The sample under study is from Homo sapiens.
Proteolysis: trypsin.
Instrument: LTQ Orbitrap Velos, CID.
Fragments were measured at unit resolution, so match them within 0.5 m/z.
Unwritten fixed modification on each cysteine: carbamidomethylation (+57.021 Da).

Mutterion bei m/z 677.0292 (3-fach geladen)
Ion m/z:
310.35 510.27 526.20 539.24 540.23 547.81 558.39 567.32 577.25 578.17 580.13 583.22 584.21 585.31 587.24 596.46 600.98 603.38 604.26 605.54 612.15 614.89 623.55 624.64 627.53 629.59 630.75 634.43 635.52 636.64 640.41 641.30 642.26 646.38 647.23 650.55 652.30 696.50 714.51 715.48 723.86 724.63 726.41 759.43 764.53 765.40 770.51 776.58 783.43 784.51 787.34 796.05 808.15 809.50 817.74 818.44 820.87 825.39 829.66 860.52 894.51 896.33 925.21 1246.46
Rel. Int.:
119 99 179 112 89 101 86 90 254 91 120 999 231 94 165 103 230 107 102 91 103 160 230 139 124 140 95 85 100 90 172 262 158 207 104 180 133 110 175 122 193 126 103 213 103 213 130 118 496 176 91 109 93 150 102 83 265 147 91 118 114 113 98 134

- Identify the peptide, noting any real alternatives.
  AK[+4.0251]EALELTDTGLLSGSEER[+6.0201]
Reliability: 99%

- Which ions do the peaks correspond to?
  y4 at 526.20, b10++ at 539.24, b11-H2O++ at 558.39, b11++ at 567.32, y5 at 583.22, y5 iso1 at 584.21, b6 at 646.38, b6 iso1 at 647.23, y6-H2O at 652.30, b14++ at 723.86, b7 at 759.43, y7 at 783.43, y7 iso1 at 784.51, b16++ at 796.05, b8 or b17++ at 860.52, y8 at 896.33, b18++ at 925.21

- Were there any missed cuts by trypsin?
  Zero.

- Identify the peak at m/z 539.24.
  Peak at m/z 539.24, assigned b10++: the first 10 residues (AKEALELTDT), charge 2+.

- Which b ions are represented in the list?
  b6, b7, b10, b11, b14, b16 and b18.

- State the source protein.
  Cytoplasmic dynein 1 heavy chain 1 (DYNC1H1, Q14204), residues 1300 to 1318.